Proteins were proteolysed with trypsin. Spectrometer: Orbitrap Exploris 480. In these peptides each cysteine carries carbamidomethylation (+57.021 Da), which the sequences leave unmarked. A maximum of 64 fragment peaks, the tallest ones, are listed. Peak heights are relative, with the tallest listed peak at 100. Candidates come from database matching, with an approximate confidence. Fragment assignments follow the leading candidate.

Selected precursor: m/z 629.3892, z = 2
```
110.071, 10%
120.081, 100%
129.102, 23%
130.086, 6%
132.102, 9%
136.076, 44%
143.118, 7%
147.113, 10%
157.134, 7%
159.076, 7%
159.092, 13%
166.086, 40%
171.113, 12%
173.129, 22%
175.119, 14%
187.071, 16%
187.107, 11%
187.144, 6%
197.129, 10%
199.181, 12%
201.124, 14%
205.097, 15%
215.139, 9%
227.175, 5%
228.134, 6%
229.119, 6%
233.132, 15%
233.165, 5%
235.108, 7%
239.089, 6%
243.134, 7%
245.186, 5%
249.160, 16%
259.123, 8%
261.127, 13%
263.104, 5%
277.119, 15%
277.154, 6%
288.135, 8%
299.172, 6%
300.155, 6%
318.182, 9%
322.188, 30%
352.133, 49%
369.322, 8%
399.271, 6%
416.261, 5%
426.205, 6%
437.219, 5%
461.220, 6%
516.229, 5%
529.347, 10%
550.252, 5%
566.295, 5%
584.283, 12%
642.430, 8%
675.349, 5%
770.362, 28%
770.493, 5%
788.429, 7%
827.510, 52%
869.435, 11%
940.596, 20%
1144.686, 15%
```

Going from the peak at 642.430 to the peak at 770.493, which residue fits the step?
The distance between the peaks is 128.063, which fits the residue mass of glutamine (Q), 128.059.

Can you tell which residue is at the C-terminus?
Arginine, i.e. R.

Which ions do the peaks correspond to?
175.119 [y1], 416.261 [y3], 529.347 [y4], 642.430 [y5], 770.493 [y6], 827.510 [y7], 940.596 [y8], 1144.686 [y10], 171.113 [b2], 318.182 [b3], 143.118 [a2], 299.172 [int(LGQ)], 120.081 [imm F]

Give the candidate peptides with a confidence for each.
IGFLGQILIQR (very high)

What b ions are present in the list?
b2 and b3.

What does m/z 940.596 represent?
m/z 940.596 is labelled y8, which refers to the last 8 residues (LGQILIQR), charge 1+.